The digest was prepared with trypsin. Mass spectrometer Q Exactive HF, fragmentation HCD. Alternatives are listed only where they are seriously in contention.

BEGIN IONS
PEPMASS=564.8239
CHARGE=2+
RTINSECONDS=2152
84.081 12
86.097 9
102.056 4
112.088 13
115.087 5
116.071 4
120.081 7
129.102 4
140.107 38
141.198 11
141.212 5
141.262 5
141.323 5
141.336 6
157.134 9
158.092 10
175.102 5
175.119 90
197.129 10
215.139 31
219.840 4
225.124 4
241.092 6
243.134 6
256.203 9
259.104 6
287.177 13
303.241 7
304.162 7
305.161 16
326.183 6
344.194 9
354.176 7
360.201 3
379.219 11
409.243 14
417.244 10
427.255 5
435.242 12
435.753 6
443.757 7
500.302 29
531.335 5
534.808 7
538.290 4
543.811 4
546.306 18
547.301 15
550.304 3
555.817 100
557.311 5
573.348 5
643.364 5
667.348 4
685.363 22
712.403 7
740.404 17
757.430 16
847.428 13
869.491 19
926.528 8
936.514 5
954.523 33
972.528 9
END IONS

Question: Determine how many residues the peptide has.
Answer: Residue count: 8.

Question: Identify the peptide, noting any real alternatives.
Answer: EIK[+56.0262]ERIER, probability 90%

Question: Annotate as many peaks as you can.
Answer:
precursor-H2O 2+: 555.817
y1: 175.119
b7: 954.523
a2: 215.139
y7 2+: 500.302
y5-NH3: 685.363
y6-NH3: 869.491
b3-H2O: 409.243
imm R-NH3: 112.088
y4 2+: 287.177
y6-NH3 2+: 435.242
y3: 417.244
y1-NH3: 158.092
imm L/I: 86.097
a7: 926.528
y6 2+: 443.757
y2: 304.162
b5: 712.403
b2: 243.134
b7-H2O: 936.514
y4: 573.348
b3: 427.255
b4-H2O: 538.290
b2-H2O: 225.124
a1: 102.056

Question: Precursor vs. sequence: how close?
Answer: The m/z should be 564.8222 in theory, so the error is +3.0 ppm.